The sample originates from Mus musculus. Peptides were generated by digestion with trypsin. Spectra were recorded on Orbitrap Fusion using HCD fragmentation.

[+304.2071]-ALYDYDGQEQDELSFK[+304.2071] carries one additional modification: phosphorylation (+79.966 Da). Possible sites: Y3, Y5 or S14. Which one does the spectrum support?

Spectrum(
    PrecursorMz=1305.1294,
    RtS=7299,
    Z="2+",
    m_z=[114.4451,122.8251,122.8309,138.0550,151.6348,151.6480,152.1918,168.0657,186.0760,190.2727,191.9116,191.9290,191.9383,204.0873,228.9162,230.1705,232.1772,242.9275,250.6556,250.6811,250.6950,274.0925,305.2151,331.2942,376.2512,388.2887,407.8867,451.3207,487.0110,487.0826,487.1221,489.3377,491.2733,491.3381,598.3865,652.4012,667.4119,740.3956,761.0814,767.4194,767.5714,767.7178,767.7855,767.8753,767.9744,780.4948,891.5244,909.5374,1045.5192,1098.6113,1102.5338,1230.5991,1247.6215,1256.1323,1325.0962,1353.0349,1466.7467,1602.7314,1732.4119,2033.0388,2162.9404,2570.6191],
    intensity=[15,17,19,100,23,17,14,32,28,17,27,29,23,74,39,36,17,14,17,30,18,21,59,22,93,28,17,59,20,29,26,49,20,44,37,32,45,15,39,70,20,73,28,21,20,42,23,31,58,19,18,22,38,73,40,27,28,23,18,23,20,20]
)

The ions b6 at 1045.5192, b8 at 1230.5991 and b11 at 1602.7314 fit S14 and not Y5. The ion evidence from b3 at 652.4012, b4 at 767.4194 and b6 at 1045.5192 matches a modified S14 and not a modification on Y3. site: S14 | peptide: [+304.2071]-ALYDYDGQEQDELS[+79.9663]FK[+304.2071].

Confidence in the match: secure, 99%
Assigned peaks: 305.22 (cleaved tag), 376.25 (b1), 451.32 (y1), 489.34 (b2), 598.39 (y2), 652.40 (b3), 667.41 (y3-H3PO4), 767.42 (b4), 780.49 (y4-H3PO4), 909.54 (y5-H3PO4), 1045.52 (b6), 1102.53 (b7), 1230.60 (b8), 1256.13 (precursor-H3PO4 2+), 1466.75 (y10-H3PO4), 1602.73 (b11)